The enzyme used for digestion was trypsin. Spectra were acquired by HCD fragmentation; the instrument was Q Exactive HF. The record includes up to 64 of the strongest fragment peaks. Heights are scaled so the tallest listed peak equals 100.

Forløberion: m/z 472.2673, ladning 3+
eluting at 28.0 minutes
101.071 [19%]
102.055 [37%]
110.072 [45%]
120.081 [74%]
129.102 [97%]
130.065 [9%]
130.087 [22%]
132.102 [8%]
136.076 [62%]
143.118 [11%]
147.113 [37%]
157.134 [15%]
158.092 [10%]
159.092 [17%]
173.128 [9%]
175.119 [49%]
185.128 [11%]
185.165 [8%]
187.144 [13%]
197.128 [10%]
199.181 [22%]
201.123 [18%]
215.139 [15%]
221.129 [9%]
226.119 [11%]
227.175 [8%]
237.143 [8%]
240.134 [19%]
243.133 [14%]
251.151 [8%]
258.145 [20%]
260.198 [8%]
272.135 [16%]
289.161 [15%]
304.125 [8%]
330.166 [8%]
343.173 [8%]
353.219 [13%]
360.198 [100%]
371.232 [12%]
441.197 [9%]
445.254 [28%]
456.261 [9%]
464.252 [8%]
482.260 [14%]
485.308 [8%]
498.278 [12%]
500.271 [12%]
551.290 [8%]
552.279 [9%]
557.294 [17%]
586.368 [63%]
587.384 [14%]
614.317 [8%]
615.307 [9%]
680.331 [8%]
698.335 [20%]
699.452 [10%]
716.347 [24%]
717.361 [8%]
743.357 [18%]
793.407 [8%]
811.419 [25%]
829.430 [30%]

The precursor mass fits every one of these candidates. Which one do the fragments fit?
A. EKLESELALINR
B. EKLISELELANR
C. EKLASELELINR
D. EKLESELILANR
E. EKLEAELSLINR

D, peptide EKLESELILANR.

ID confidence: very high
Assigned peaks:
a1: 102.055
int(LA-CO): 157.134
y1-NH3: 158.092
y1: 175.119
int(LA): 185.128
int(LI-CO): 199.181
int(LE-CO): 215.139
int(LI): 227.175
y4²⁺: 237.143
b2-H2O: 240.134
int(LE): 243.133
b2: 258.145
y2-NH3: 272.135
y2: 289.161
int(LES): 330.166
y3-NH3: 343.173
b3-H2O: 353.219
y3: 360.198
b3: 371.232
y4-NH3: 456.261
b4-H2O: 482.260
b4: 500.271
y5: 586.368
b6-H2O: 698.335
y6: 699.452
b6: 716.347
b7-H2O: 811.419
b7: 829.430